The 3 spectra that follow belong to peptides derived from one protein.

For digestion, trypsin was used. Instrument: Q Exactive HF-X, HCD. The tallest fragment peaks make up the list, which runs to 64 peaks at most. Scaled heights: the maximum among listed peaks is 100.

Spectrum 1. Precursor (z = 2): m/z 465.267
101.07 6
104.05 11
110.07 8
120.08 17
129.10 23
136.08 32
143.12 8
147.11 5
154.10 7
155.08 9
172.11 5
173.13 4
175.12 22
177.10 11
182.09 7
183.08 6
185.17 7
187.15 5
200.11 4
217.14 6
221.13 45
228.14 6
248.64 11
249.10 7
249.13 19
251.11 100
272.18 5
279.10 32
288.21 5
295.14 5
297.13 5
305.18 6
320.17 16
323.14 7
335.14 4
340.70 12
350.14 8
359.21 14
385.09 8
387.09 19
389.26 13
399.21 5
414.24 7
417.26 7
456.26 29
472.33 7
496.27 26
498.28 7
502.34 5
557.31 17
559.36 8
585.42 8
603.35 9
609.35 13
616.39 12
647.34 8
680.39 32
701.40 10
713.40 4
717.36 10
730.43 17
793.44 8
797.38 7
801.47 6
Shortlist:
1) QANGGLTLR (very high)
What each peak is:
- 101.07: a1
- 172.11: a2
- 175.12: y1
- 182.09: b2-18
- 183.08: b2-17
- 200.11: b2
- 288.21: y2
- 297.13: b3-17
- 389.26: y3
- 456.26: p-18^2+
- 502.34: y4
- 559.36: y5
- 616.39: y6
- 713.40: y7-17
- 730.43: y7
- 801.47: y8

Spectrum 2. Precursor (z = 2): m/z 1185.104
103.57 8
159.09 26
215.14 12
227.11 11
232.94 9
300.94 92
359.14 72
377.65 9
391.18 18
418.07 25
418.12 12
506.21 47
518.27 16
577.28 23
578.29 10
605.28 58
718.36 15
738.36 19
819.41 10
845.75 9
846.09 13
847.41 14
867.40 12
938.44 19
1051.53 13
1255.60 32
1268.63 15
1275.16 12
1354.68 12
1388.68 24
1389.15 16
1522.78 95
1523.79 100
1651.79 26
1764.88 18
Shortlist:
1) DGWFVIEPAVGFLAEGYSAQGR (very high)
What each peak is:
- 159.09: imm. W
- 227.11: int. EP
- 359.14: b3
- 391.18: int. GWF
- 506.21: b4
- 518.27: y5
- 577.28: a5
- 605.28: b5
- 718.36: b6
- 738.36: y7
- 819.41: a7
- 847.41: b7
- 867.40: y8
- 938.44: y9
- 1051.53: y10
- 1255.60: y12
- 1354.68: y13
- 1522.78: y15
- 1523.79: y15 isotope
- 1651.79: y16
- 1764.88: y17

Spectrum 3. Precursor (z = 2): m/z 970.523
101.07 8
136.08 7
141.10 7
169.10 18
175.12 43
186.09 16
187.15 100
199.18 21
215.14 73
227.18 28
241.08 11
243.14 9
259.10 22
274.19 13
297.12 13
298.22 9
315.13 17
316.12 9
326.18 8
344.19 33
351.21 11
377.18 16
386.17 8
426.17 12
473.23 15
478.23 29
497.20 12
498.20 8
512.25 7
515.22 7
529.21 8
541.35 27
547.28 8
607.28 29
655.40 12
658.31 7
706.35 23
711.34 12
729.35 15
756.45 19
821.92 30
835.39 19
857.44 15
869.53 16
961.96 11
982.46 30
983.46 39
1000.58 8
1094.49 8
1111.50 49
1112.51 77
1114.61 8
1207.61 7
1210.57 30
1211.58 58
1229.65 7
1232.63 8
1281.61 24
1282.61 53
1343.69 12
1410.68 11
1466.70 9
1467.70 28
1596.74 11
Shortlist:
1) IIAPAMNDNMLTNPAVVR (very high)
What each peak is:
- 175.12: y1
- 199.18: a2
- 227.18: b2
- 274.19: y2
- 298.22: b3
- 541.35: y5
- 655.40: y6
- 729.35: y13-17^2+
- 756.45: y7
- 821.92: y15^2+
- 857.44: y16^2+
- 869.53: y8
- 1000.58: y9
- 1114.61: y10
- 1229.65: y11
- 1343.69: y12
Another precursor seems to contribute: TLEEGQAVEFEVETSDR (2+, m/z 969.96): b2 215.14, b3 344.19, y3 377.18, b4 473.23, y4 478.23, y5 607.28, b6 658.31, y6 706.35, y7 835.39, y8 982.46, y9 1111.50, y10 1210.57, y11 1281.61, y13 1466.70

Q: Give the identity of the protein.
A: Coenzyme A biosynthesis bifunctional protein CoaBC (coaBC, A0ABM9V152, Leuconostoc gasicomitatum).

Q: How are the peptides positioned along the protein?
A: IIAPAMNDNMLTNPAVVR (117-134), DGWFVIEPAVGFLAEGYSAQGR (142-163), QANGGLTLR (291-299).

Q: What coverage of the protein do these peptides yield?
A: 12% coverage, from 49 of 397 residues.